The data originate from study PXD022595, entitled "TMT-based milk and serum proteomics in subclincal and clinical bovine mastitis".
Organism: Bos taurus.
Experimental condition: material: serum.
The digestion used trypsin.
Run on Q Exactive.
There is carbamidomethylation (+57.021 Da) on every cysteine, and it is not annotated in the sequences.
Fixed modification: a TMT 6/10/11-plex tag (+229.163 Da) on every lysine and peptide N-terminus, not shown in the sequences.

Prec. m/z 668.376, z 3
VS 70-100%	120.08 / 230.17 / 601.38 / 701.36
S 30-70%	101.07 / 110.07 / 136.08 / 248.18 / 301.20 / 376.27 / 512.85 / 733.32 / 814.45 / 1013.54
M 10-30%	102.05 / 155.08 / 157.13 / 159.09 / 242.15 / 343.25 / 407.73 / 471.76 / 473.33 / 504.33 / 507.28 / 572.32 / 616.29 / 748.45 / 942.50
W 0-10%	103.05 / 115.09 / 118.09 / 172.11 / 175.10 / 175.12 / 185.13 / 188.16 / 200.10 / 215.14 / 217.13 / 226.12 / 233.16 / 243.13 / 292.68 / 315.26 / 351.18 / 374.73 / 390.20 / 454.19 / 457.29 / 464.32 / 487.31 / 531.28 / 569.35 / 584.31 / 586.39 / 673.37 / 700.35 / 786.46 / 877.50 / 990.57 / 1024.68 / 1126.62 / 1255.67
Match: INDEIQALEFPQK
Estimated confidence: confident
Backbone bonds with an ion: 12 of 12
Taxon: Bos taurus
Peak assignments: immonium Q 101.07; immonium E 102.05; immonium F 120.08; internal-AL-CO 157.13; internal-QA-CO 172.11; internal-AL 185.13; internal-QA 200.10; internal-EI-CO 215.14; internal-PQ 226.12; tag ion 230.17; internal-IQ 242.15; internal-EI 243.13; y3-NH3^2 292.68; y3^2 301.20; a1 315.26; b1 343.25; y4^2 374.73; y1 376.27; b2 457.29; y2-NH3 487.31; y2 504.33; b3 572.32; y3 601.38; a4 673.37; b4 701.36; y4 748.45; a5 786.46; b5 814.45; y5 877.50; b6 942.50; b7 1013.54; b8 1126.62; b9 1255.67